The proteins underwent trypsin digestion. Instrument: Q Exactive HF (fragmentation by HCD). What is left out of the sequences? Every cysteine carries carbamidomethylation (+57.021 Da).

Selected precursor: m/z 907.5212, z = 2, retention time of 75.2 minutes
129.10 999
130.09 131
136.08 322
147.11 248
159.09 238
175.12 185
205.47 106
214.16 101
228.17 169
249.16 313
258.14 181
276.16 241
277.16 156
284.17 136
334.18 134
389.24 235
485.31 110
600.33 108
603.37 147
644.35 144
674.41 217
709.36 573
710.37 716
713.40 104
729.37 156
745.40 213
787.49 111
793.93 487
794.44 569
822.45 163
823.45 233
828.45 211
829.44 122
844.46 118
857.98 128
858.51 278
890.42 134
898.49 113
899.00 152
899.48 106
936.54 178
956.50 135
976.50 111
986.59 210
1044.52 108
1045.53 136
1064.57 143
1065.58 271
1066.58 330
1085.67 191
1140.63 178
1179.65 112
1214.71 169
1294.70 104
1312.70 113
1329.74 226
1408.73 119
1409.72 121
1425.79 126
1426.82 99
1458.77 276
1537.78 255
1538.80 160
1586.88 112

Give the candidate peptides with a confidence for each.
VKKEDEVQAIATLIEK
How sure: 0.99
Other candidates: none

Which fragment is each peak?
129.10  y1-18
130.09  y1-17
147.11  y1
228.17  b2
258.14  y2-18
276.16  y2
389.24  y3
485.31  b4
600.33  b5
603.37  y5
674.41  y6
713.40  b13^2+
729.37  b6
787.49  y7
793.93  y14^2+
794.44  y14^2+ isotope
828.45  b7
857.98  y15^2+
899.00  precursor-17^2+
956.50  b8
986.59  y9
1085.67  y10
1140.63  b10
1214.71  y11
1294.70  b12-18
1312.70  b12
1329.74  y12
1425.79  b13
1458.77  y13
1586.88  y14

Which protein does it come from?
Coiled-coil domain-containing protein 43 (CCDC43, Q96MW1), residues 94 to 109.

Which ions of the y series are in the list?
y1, y2, y3, y5, y6, y7, y9, y10, y11, y12, y13, y14 and y15.